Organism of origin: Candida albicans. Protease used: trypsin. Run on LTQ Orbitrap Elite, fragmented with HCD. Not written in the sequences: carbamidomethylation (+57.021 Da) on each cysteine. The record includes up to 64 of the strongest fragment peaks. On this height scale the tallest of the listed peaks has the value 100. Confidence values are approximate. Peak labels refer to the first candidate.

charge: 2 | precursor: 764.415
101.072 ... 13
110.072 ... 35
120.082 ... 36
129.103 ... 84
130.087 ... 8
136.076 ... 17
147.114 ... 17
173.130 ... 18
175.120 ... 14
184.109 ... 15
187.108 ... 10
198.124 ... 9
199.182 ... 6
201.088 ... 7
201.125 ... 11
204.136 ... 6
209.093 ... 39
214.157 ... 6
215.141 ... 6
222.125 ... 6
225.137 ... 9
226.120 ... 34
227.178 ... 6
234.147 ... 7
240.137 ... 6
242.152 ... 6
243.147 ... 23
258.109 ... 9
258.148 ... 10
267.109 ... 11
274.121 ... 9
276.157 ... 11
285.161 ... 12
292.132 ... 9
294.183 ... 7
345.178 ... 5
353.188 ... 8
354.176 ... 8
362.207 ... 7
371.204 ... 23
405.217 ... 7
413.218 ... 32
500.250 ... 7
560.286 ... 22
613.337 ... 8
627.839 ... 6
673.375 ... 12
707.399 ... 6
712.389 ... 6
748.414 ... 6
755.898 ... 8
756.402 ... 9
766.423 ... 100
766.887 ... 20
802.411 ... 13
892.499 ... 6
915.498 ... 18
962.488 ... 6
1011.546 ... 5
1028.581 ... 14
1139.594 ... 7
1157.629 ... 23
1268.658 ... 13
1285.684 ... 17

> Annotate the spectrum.
y1 (147.11); y2 (276.16); y3 (413.22); y4 (560.29); y5 (673.38); y6 (802.41); y7 (915.50); y8 (1028.58); y9 (1157.63); y10 (1285.68); y11^2+ (707.40); b2 (243.15); b3 (371.20); b4 (500.25); b5 (613.34); y1-18 (129.10); y1-17 (130.09); y2-18 (258.15); y8-17 (1011.55); y10-17 (1268.66); b2-18 (225.14); b2-17 (226.12); b3-17 (354.18); precursor-17^2+ (755.90); internal-IL-28 (199.18); internal-IL (227.18); internal-QE (258.11); internal-HE (267.11); immonium Q (101.07); immonium H (110.07); immonium F (120.08); precursor-17^2+ isotope (756.40)

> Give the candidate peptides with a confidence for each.
1. NKQEILEIFHEK [almost certain, 99%]

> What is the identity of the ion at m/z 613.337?
Identity of m/z 613.337: b5 - the first 5 residues (NKQEI), charge 1+.

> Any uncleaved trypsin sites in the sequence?
1; cleavage was missed after K2.